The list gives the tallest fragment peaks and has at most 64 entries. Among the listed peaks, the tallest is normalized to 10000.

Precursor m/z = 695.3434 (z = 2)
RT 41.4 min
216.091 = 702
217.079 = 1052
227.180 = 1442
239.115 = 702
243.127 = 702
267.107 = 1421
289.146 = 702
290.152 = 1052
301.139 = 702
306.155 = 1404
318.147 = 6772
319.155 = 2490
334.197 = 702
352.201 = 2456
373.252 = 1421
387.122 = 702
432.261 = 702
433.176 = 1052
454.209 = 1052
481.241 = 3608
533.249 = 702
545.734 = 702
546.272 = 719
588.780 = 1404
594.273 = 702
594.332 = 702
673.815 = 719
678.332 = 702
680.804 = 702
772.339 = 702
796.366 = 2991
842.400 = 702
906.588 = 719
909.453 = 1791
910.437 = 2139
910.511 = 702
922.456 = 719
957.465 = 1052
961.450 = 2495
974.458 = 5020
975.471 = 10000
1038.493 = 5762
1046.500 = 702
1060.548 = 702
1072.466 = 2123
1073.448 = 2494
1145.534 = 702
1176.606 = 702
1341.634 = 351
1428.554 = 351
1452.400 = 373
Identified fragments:
306.155 → y(2) +MR
796.366 → y(6)
909.453 → y(7) +L
1038.493 → y(8) +E
352.201 → b(3) +LTH
481.241 → b(4) +E
594.332 → b(5) +L
Top candidate: LTHELTYPEMR
Confidence in the match: 90%
Could also be: -
Modifications: none
Calculated mass: 1388.6758 Da
Mass error: -2.6 ppm
Bond coverage: 4 of 10
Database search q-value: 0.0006
Neutral mass: 1388.672 Da
Stretches of unproven order: L1-H3, T6-E9, M10-R11

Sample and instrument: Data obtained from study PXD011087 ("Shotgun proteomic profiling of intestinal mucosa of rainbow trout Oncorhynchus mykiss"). Material from Oncorhynchus mykiss was analysed. Rainbow trout were bath-exposed to Yersinia ruckeri biotype 1 (CSF007-82) or biotype 2 (A7959-11), or mock-exposed to sterile broth, and the posterior intestinal mucosa was sampled to profile proteome changes. Pools of three fish form three biological replicates per group; these runs are the information-dependent acquisition runs at 3 days post exposure. The sample was digested using trypsin. Instrument for these spectra: TripleTOF 5600.